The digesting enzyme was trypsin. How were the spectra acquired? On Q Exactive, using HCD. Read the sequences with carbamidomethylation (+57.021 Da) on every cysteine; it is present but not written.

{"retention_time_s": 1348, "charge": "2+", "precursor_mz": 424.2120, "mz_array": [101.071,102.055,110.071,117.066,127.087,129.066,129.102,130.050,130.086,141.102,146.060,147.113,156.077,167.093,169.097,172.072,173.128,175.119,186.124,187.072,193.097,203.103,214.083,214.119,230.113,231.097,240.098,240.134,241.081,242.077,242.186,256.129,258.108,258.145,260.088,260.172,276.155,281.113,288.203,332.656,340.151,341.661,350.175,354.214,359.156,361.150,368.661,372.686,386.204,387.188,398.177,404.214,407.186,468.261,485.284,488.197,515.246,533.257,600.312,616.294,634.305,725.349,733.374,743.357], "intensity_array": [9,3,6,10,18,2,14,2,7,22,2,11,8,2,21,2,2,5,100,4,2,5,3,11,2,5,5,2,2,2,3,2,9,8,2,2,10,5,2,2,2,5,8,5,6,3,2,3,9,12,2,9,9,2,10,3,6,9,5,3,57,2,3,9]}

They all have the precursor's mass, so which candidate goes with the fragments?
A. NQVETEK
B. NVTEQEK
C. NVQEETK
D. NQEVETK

Option B.

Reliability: firm
Peak labels: immonium Q at 101.07; immonium E at 102.06; y1-H2O+ at 129.10; y1-NH3+ at 130.09; y1+ at 147.11; a2+ at 186.12; int TE-CO at 203.10; b2+ at 214.12; int EQ-CO at 230.11; int TE at 231.10; int EQ-H2O at 240.10; int EQ at 258.11; y2-H2O+ at 258.15; y2+ at 276.16; int TEQ at 359.16; y3-H2O+ at 386.20; y3-NH3+ at 387.19; y3+ at 404.21; int TEQE at 488.20; y4-H2O+ at 515.25; y4+ at 533.26; y5-H2O+ at 616.29; y5+ at 634.31; y6+ at 733.37